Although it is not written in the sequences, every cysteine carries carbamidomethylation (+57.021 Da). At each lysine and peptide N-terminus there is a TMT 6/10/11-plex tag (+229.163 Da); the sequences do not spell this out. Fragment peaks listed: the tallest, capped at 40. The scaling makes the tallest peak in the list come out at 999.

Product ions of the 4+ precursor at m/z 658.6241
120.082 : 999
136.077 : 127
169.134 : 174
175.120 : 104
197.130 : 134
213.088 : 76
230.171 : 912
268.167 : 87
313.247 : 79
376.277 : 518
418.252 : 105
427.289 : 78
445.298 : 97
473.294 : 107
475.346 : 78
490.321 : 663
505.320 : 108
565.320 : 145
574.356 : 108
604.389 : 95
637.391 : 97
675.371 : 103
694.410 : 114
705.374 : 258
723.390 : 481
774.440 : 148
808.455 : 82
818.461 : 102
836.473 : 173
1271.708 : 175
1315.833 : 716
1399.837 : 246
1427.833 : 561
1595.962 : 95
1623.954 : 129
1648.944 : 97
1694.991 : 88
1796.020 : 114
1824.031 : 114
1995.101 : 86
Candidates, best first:
1. STFASLFSKPVAENGFNK | 0.99
Chemical formula: C113[13C]12H194N25[15N]3O33
Bond coverage: 13 of 17
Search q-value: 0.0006
Identified fragments:
120.082  immonium F
230.171  whole tag
490.321  y2
1427.833  b9
376.277  y1
723.390  b5
705.374  b5-H2O
1399.837  a9
169.134  int PV-CO
836.473  b6
565.320  b3
197.130  int PV
1623.954  b11
694.410  y4
1824.031  b13
1796.020  y12
473.294  y2-NH3
418.252  b2
818.461  b6-H2O
1648.944  y11
445.298  int SK
637.391  y3
1595.962  a11
1694.991  b12
268.167  int PVA
1995.101  b15
808.455  y5
427.289  int SK-H2O

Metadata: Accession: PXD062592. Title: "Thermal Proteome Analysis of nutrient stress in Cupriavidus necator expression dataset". This sample is of Cupriavidus necator H16 origin. Recorded for this sample: strain: H16; material: cells. Proteins were digested with trypsin. Data acquired on Q Exactive. These are deconvoluted peaks, so an ion of higher charge, the precursor included, can appear at its 1+ m/z.